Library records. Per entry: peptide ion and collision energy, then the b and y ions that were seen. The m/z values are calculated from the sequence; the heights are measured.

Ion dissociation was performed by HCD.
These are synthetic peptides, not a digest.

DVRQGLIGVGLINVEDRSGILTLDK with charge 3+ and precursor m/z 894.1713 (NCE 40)
262.140;1.00 "y2"
147.113;0.97 "y1"
995.563;0.57 "b10"
839.473;0.43 "b8"
375.224;0.29 "y3"
476.271;0.27 "y4"
669.368;0.26 "b6"
1108.647;0.22 "b11"
371.204;0.20 "b3"
1046.579;0.17 "b20(2+)"
782.446;0.14 "b15(2+)"
782.452;0.14 "b7"
498.285;0.14 "b10(2+)"
215.103;0.14 "b2"
420.240;0.12 "b8(2+)"
990.037;0.11 "b19(2+)"
938.542;0.10 "b9"
1117.621;0.09 "y10"
589.356;0.09 "y5"
1267.700;0.08 "b24(2+)"
556.284;0.08 "b5"
501.801;0.07 "y9(2+)"
1103.121;0.06 "b21(2+)"
559.314;0.06 "y10(2+)"
730.391;0.06 "y13(2+)"

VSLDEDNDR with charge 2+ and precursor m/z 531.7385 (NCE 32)
763.285;1.00 "y6"
963.401;0.71 "y8"
876.369;0.63 "y7"
648.258;0.46 "y5"
187.108;0.31 "b2"
175.119;0.29 "y1"
519.216;0.17 "y4"
404.189;0.16 "y3"
438.688;0.06 "y7(2+)"
415.219;0.03 "b4"
290.146;0.02 "y2"
482.204;0.02 "y8(2+)"

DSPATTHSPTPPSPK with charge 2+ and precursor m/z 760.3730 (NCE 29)
659.344;1.00 "y13(2+)"
702.859;0.46 "y14(2+)"
525.303;0.44 "y5"
810.436;0.31 "y8"
244.166;0.29 "y2"
947.495;0.28 "y9"
723.404;0.25 "y7"
1048.542;0.19 "y10"
995.443;0.19 "b10"
797.342;0.17 "b8"
1149.590;0.14 "y11"
575.299;0.10 "y11(2+)"
1276.580;0.10 "b13"
710.310;0.09 "b7"
428.250;0.06 "y4"
371.156;0.06 "b4"
1220.627;0.06 "y12"
524.775;0.05 "y10(2+)"
472.204;0.04 "b5"
474.251;0.04 "y9(2+)"
595.278;0.03 "b12(2+)"
331.198;0.03 "y3"
610.817;0.03 "y12(2+)"
300.119;0.03 "b3"
573.251;0.02 "b6"
1317.680;0.02 "y13"
626.351;0.02 "y6"
147.113;0.01 "y1"
203.066;0.01 "b2"
1092.496;0.01 "b11"
638.794;0.01 "b13(2+)"

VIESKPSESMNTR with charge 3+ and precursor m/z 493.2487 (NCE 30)
921.409;1.00 "y8"
633.293;0.33 "y11(2+)"
689.835;0.20 "y12(2+)"
461.208;0.15 "y8(2+)"
525.256;0.12 "y9(2+)"
568.772;0.12 "y10(2+)"
213.160;0.12 "b2"
608.282;0.10 "y5"
824.357;0.08 "y7"
737.325;0.04 "y6"
390.210;0.03 "y3"
175.119;0.03 "y1"
521.250;0.03 "y4"
1136.536;0.02 "y10"
276.167;0.01 "y2"
1049.504;0.01 "y9"
342.202;0.01 "b3"

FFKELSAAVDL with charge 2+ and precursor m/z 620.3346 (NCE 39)
247.129;1.00 "y2"
132.102;0.60 "y1"
552.282;0.26 "b4"
894.472;0.20 "b8"
823.435;0.19 "b7"
295.144;0.11 "b2"
665.366;0.11 "b5"
752.398;0.09 "b6"
423.239;0.08 "b3"
346.197;0.06 "y3"
412.221;0.04 "b7(2+)"
376.703;0.02 "b6(2+)"
945.525;0.01 "y9"
1108.567;0.01 "b10"
447.740;0.01 "b8(2+)"
575.304;0.01 "y6"

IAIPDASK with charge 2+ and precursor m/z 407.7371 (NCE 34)
517.262;1.00 "y5"
185.128;0.43 "b2"
305.182;0.31 "y3"
630.346;0.18 "y6"
234.145;0.15 "y2"
420.209;0.13 "y4"
701.383;0.12 "y7"
147.113;0.06 "y1"
259.134;0.06 "y5(2+)"
298.213;0.01 "b3"

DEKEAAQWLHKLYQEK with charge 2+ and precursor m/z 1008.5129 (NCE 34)
945.515;1.00 "y7"
567.277;0.96 "y4"
502.214;0.82 "b4"
680.361;0.73 "y5"
808.456;0.69 "y6"
573.251;0.49 "b5"
1058.599;0.48 "y8"
1244.679;0.47 "y9"
404.214;0.37 "y3"
886.478;0.34 "y14(2+)"
276.155;0.27 "y2"
147.113;0.25 "y1"
950.999;0.25 "y15(2+)"
1208.569;0.23 "b10"
1336.664;0.22 "b11"
644.289;0.22 "b6"
245.077;0.19 "b2"
822.431;0.17 "y13(2+)"
373.172;0.17 "b3"
1443.774;0.16 "y11"
958.427;0.16 "b8"
1372.737;0.16 "y10"
935.460;0.16 "b15(2+)"
1071.510;0.15 "b9"
870.939;0.15 "b14(2+)"
725.378;0.14 "b12(2+)"
772.347;0.12 "b7"
1514.811;0.10 "y12"
757.909;0.09 "y12(2+)"
668.836;0.09 "b11(2+)"

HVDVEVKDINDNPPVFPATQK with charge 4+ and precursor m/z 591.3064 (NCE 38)
544.309;1.00 "y5"
237.135;0.52 "b2"
632.812;0.45 "b11(2+)"
887.499;0.45 "y8"
580.273;0.43 "b5"
691.377;0.41 "y6"
679.341;0.37 "b6"
492.779;0.27 "y9(2+)"
451.230;0.24 "b4"
376.219;0.23 "y3"
147.113;0.18 "y1"
352.162;0.16 "b3"
689.833;0.16 "b12(2+)"
461.735;0.15 "b8(2+)"
272.658;0.14 "y5(2+)"
575.299;0.12 "b10(2+)"
790.446;0.12 "y7"
447.256;0.12 "y4"
518.277;0.12 "b9(2+)"
275.171;0.09 "y2"
984.551;0.09 "y9"
444.253;0.07 "y8(2+)"
922.463;0.07 "b8"
226.119;0.06 "b4(2+)"
290.640;0.03 "b5(2+)"

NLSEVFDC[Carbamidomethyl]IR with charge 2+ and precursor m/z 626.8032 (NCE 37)
1025.472;1.00 "y8"
710.329;0.52 "y5"
448.234;0.47 "y3"
809.397;0.42 "y6"
228.134;0.37 "b2"
938.440;0.27 "y7"
175.119;0.20 "y1"
563.261;0.18 "y4"
288.203;0.06 "y2"
315.166;0.05 "b3"
444.209;0.02 "b4"
355.668;0.01 "y5(2+)"
1138.556;0.01 "y9"

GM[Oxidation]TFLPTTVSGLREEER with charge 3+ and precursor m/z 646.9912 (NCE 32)
687.355;1.00 "y12(2+)"
743.897;0.30 "y13(2+)"
867.955;0.28 "y15(2+)"
817.431;0.21 "y14(2+)"
205.064;0.10 "b2"
304.162;0.10 "y2"
306.112;0.06 "b3"
175.119;0.06 "y1"
638.828;0.04 "y11(2+)"
588.304;0.02 "y10(2+)"
453.180;0.01 "b4"
433.204;0.01 "y3"
537.781;0.01 "y9(2+)"
488.246;0.01 "y8(2+)"
566.264;0.01 "b5"
831.432;0.01 "y6"
1373.702;0.01 "y12"
975.485;0.01 "y8"
444.730;0.01 "y7(2+)"
562.247;0.01 "y4"
718.348;0.01 "y5"
888.453;0.01 "y7"
764.365;0.01 "b7"
1074.554;0.01 "y9"
1276.649;0.01 "y11"
753.885;0.01 "b14(2+)"

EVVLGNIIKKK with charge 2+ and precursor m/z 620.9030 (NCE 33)
229.118;1.00 "b2"
800.535;0.62 "y7"
913.619;0.47 "y8"
328.187;0.37 "b3"
1012.688;0.31 "y9"
403.303;0.29 "y3"
506.848;0.26 "y9(2+)"
457.313;0.23 "y8(2+)"
275.208;0.20 "y2"
516.387;0.16 "y4"
147.113;0.12 "y1"
400.771;0.08 "y7(2+)"
743.514;0.08 "y6"
629.471;0.06 "y5"
556.382;0.05 "y10(2+)"
441.271;0.02 "b4"
725.419;0.02 "b7"
1094.693;0.02 "b10"
372.261;0.01 "y6(2+)"
547.850;0.01 "b10(2+)"
1111.756;0.01 "y10"
838.503;0.01 "b8"
315.239;0.01 "y5(2+)"
966.598;0.01 "b9"

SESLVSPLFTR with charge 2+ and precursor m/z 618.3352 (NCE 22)
720.404;1.00 "y6"
819.472;0.50 "y7"
633.372;0.35 "y5"
217.082;0.31 "b2"
516.266;0.30 "b5"
417.198;0.25 "b4"
1019.588;0.21 "y9"
304.114;0.21 "b3"
510.298;0.11 "y9(2+)"
603.298;0.09 "b6"
932.556;0.08 "y8"
276.167;0.04 "y2"
423.235;0.03 "y3"
410.240;0.02 "y7(2+)"
175.119;0.01 "y1"
466.782;0.01 "y8(2+)"
960.504;0.01 "b9"
536.319;0.01 "y4"
813.435;0.01 "b8"
317.190;0.01 "y5(2+)"
360.706;0.01 "y6(2+)"
574.819;0.01 "y10(2+)"
1061.551;0.01 "b10"
700.351;0.01 "b7"

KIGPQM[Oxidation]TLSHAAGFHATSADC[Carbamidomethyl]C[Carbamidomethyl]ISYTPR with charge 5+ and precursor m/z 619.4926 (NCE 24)
623.315;1.00 "y5"
679.999;0.40 "b20(3+)"
536.283;0.24 "y4"
736.399;0.14 "y6"
733.342;0.14 "b21(3+)"
373.219;0.13 "y3"
786.686;0.08 "b22(3+)"
272.172;0.05 "y2"
555.284;0.05 "b16(3+)"
555.292;0.05 "b10(2+)"
641.656;0.05 "b19(3+)"
312.161;0.05 "y5(2+)"
368.703;0.02 "y6(2+)"
626.329;0.02 "b12(2+)"
590.811;0.02 "b11(2+)"
1019.494;0.02 "b20(2+)"
175.119;0.02 "y1"
1099.510;0.02 "b21(2+)"
588.966;0.02 "b17(3+)"
448.718;0.02 "y7(2+)"
728.374;0.02 "b14(2+)"
796.904;0.02 "b15(2+)"
617.977;0.02 "b18(3+)"
896.429;0.02 "y7"
832.422;0.01 "b16(2+)"
242.186;0.01 "b2"
268.645;0.01 "y4(2+)"